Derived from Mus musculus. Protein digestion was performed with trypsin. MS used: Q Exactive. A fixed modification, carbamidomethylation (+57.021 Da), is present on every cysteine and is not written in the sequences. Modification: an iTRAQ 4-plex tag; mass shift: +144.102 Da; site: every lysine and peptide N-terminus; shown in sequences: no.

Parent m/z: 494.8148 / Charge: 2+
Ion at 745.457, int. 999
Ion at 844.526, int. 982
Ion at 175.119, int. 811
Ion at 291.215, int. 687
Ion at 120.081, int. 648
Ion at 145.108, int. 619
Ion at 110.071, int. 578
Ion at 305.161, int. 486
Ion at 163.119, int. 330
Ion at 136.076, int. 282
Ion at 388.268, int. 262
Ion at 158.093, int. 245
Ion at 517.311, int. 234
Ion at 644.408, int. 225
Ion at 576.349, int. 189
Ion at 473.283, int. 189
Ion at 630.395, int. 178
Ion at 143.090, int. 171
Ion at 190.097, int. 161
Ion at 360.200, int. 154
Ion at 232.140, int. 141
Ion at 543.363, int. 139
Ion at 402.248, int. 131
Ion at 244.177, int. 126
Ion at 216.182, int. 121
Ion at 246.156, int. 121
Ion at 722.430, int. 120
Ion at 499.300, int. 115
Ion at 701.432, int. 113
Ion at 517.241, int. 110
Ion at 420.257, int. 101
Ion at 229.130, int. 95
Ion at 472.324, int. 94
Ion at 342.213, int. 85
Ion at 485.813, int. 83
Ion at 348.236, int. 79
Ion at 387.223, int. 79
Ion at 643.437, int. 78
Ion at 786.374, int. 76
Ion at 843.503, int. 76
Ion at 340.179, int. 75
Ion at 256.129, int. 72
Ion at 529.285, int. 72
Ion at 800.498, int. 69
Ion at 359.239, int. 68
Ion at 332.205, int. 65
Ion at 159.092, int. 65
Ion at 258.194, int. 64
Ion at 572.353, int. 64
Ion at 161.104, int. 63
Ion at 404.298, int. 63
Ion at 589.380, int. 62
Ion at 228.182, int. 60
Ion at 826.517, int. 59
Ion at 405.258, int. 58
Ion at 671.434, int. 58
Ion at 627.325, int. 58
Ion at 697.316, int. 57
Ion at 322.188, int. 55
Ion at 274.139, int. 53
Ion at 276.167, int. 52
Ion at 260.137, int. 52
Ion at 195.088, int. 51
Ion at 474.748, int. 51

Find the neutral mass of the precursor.
Applying (m/z − 1.00728) × 2 yields 987.615 Da.

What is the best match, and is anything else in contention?
  VTTALLAR 0.99

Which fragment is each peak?
m/z 145.108: tag ion
m/z 158.093: y1-NH3
m/z 175.119: y1
m/z 216.182: a1
m/z 229.130: y2-NH3
m/z 244.177: b1
m/z 246.156: y2
m/z 256.129: internal TTA-H2O
m/z 274.139: internal TTA
m/z 342.213: y3-NH3
m/z 359.239: y3
m/z 387.223: internal TTAL
m/z 472.324: y4
m/z 485.813: precursor-H2O++
m/z 499.300: b4-H2O
m/z 517.311: b4
m/z 543.363: y5
m/z 630.395: b5
m/z 644.408: y6
m/z 745.457: y7